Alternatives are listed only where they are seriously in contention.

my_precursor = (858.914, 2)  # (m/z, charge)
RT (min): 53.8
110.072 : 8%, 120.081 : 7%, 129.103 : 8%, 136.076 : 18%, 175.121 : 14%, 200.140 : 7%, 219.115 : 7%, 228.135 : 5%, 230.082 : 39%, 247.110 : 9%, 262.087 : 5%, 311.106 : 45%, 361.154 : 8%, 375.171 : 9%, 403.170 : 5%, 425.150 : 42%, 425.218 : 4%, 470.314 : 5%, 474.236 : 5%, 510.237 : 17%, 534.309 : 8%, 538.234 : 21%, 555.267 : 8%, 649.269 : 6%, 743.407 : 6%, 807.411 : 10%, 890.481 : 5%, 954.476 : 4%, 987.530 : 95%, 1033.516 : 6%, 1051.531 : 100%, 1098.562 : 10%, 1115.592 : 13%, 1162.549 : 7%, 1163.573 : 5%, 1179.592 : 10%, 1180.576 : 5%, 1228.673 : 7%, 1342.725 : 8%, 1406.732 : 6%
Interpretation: YM[+15.9949]NLQPFGTDVM[+15.9949]LR 0.99
Mods: oxidation on M2 and oxidation on M12 | Monoisotopic mass: 1715.8011 Da | Matched intensity: 84% | Bond coverage: 8 of 13 | Species: Saccharomyces cerevisiae | Stretches of unproven order: Y1-M2, G8-D10, V11-L13
Peak assignments:
120.081: imm(F)
136.076: imm(Y)
175.121: y1
200.140: internal-NL-CO
228.135: internal-NL
247.110: b2-CH4SO
262.087: internal-M[+15.9949]N
311.106: b2
361.154: b3-CH4SO
375.171: internal-M[+15.9949]NL
425.150: b3
470.314: y4-CH4SO
474.236: b4-CH4SO
510.237: a4
534.309: y4
538.234: b4
649.269: b5-NH3
743.407: y7-CH4SO
807.411: y7
890.481: y8-CH4SO
954.476: y8
987.530: y9-CH4SO
1033.516: y9-H2O
1051.531: y9
1115.592: y10-CH4SO
1162.549: y10-NH3
1179.592: y10
1228.673: y11-CH4SO
1342.725: y12-CH4SO
1406.732: y12

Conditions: Origin (species): Saccharomyces cerevisiae. Sample details: material: mitochondria; genotype: fmp40 deletion; method: Orbitrap Exploris 480, DDA positive mode. Peptides were generated by digestion with trypsin. Ion dissociation was performed by HCD.